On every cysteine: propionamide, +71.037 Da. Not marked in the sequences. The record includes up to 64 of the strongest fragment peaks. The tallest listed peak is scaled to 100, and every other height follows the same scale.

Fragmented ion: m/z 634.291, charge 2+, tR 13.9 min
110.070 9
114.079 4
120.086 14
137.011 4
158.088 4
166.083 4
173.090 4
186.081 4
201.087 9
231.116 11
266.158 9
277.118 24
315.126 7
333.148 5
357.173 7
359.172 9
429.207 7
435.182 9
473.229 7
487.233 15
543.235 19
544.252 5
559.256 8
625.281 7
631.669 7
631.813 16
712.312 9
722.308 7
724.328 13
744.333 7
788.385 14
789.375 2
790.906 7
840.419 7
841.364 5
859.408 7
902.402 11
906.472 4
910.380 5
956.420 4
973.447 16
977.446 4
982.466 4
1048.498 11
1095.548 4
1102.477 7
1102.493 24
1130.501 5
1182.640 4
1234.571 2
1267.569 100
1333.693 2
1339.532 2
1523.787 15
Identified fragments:
166.083  y1
724.328  y6
1130.501  y9
266.158  b2
544.252  b4
788.385  b6
902.402  b7
973.447  b8
487.233  b8++
1102.493  b9
277.118  y2-H2O
956.420  b8-NH3
543.235  b9-NH3++
625.281  precursor-H2O++
1267.569  precursor
315.126  internal-NAE
359.172  internal-PFN
110.070  Imm-H
Peptide candidates:
  HKDYPFNAEF [0.99]
PTMs: none
Formula: C60H78N14O17
Calculated monoisotopic mass: 1266.5669 Da
Matched intensity: 56%
Backbone bonds with an ion: 7 of 9
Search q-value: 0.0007
From protein: aldose reductase (LOC127359131, A0A8P4G4T6)
Protein positions: 307-316
Species: Dicentrarchus labrax
Stretches of unproven order: D3-Y4, P5-F6

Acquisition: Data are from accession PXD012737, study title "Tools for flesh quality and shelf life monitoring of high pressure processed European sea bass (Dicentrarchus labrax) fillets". Origin (species): Dicentrarchus labrax. Recorded for this sample: run type: pooled QC. Digestion enzyme: trypsin. MS used: TripleTOF 5600.